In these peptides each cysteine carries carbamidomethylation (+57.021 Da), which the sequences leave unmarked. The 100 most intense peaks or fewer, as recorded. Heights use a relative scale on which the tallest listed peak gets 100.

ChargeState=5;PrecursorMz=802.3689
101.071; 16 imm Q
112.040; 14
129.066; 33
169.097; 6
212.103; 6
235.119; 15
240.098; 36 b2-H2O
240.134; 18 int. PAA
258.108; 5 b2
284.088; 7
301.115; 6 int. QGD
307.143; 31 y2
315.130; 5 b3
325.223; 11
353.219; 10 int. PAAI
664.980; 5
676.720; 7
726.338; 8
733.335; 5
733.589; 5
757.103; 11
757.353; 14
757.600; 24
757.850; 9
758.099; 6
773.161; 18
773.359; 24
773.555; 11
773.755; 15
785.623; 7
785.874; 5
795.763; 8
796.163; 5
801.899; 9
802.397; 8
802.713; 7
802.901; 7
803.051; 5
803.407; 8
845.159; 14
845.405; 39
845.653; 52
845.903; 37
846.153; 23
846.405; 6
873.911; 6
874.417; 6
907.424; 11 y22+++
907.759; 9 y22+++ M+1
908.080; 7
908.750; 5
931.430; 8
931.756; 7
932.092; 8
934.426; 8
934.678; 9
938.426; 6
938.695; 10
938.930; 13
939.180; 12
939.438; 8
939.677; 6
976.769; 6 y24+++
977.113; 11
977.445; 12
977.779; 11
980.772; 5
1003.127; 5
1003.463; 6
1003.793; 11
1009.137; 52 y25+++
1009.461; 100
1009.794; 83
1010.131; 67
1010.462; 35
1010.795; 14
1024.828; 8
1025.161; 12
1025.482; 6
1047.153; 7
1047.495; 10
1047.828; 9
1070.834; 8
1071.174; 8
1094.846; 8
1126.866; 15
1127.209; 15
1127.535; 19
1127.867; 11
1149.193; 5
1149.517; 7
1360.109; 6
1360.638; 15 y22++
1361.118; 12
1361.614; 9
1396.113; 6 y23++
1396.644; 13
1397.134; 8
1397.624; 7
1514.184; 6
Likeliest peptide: [+42.0106]-SQGDSNPAAIPHAAEDIQGDDRWMSQHNRFVLDCK
Conf.: 0.90
Mods: acetylation on the N-terminus; Elemental formula: C168H255N53O58S2; Calculated monoisotopic mass: 4006.8075 Da; Protein's organism: Homo sapiens; Measured neutral mass: 4006.808 Da; Residues whose order the peaks leave open: S1-Q2, D4-I10, A14-D33, C34-K35

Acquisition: The sample material stems from Homo sapiens. Experimental condition: method: Q Exactive, LC-MS/MS. Digest: trypsin. Fragmented using HCD.